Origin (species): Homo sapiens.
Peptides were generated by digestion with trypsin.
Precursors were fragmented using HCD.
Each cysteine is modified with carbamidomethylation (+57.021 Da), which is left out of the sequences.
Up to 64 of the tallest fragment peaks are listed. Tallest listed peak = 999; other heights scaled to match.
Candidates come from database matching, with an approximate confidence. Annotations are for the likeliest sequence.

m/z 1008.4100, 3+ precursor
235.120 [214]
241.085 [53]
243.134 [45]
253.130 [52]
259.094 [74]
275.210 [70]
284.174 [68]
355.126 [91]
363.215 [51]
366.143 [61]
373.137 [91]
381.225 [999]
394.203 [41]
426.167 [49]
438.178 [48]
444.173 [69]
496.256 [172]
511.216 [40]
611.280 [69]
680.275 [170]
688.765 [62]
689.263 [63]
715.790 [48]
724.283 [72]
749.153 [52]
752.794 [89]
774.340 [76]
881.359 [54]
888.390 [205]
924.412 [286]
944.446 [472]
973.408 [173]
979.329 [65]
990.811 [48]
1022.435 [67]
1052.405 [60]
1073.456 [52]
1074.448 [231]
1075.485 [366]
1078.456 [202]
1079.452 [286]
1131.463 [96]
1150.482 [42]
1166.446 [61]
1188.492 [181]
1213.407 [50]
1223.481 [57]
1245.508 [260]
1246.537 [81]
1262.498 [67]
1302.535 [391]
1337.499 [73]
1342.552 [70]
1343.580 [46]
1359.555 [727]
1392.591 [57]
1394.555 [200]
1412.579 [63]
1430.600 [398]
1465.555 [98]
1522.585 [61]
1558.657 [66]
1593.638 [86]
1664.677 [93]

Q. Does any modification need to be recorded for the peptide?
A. Yes. Mods: acetylation on the N-terminus.

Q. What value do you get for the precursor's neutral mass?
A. 3022.208 Da; that is (m/z − 1.00728) times 3.

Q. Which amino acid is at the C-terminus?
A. K (lysine).

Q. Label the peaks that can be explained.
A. 284.174 -> y2 +HK, 381.225 -> y3 +P, 496.256 -> y4 +D, 611.280 -> y5 +D, 774.340 -> y6 +Y, 888.390 -> y7 +N, 1074.448 -> y9 +GE, 1131.463 -> y10 +G, 1188.492 -> y11 +G, 1245.508 -> y12 +G, 1302.535 -> y13 +G, 1359.555 -> y14 +G, 680.275 -> y14 2+, 1430.600 -> y15 +A, 715.790 -> y15 2+, 1558.657 -> y17 +GA, 259.094 -> b2 +[Acetyl]-TD, 373.137 -> b3 +N, 444.173 -> b4 +A, 1052.405 -> b11, 1166.446 -> b13 +GG, 1223.481 -> b14 +G, 1337.499 -> b16 +GG, 1394.555 -> b17 +G, 1465.555 -> b18 +A, 1522.585 -> b19 +G, 1593.638 -> b20 +A, 1664.677 -> b21 +A, 363.215 -> y3-H2O, 1342.552 -> y14-NH3, 1412.579 -> y15-H2O, 241.085 -> b2-H2O, 355.126 -> b3-H2O, 426.167 -> b4-H2O, 1262.498 -> b15-H2O, 688.765 -> b17-H2O 2+, 689.263 -> b17-NH3 2+, 724.283 -> b18-H2O 2+, 752.794 -> b19-H2O 2+, 881.359 -> b23-NH3 2+, 235.120 -> internal PH

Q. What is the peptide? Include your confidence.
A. [Acetyl]-TDNAGDQHGGGGGGGGGAGAAGGGGGGENYDDPHK [0.99]